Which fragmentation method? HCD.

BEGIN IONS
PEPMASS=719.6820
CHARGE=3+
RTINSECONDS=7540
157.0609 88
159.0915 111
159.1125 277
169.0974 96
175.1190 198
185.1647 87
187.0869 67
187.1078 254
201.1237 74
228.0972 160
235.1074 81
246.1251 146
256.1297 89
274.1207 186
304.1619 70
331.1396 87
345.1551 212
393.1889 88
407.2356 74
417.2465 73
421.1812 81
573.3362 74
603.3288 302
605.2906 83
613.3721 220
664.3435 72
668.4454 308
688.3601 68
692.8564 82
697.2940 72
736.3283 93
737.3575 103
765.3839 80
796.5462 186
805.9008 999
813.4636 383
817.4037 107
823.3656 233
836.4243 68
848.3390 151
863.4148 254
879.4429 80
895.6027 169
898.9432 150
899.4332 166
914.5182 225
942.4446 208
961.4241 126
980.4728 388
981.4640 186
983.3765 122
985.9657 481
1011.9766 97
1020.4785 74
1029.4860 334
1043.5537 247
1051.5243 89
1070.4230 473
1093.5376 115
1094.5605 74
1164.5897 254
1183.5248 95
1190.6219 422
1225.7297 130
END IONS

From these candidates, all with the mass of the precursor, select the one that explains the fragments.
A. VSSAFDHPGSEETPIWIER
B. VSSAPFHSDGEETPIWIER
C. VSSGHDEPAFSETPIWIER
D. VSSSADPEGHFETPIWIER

The answer is D, VSSSADPEGHFETPIWIER.

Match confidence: near certain
Interpreted peaks:
imm W: 159.0915
a2: 159.1125
b2-H2O: 169.0974
y1: 175.1190
b2: 187.1078
b3-H2O: 256.1297
y2: 304.1619
y6++: 407.2356
y3: 417.2465
int PEGH: 421.1812
y4: 603.3288
y10++: 664.3435
y11++: 692.8564
int PEGHFE: 697.2940
y13++: 805.9008
y6: 813.4636
y14++: 863.4148
y15++: 898.9432
y7: 914.5182
y16++: 942.4446
y17++: 985.9657
y18-H2O++: 1020.4785
y18++: 1029.4860
y8: 1043.5537
y9: 1190.6219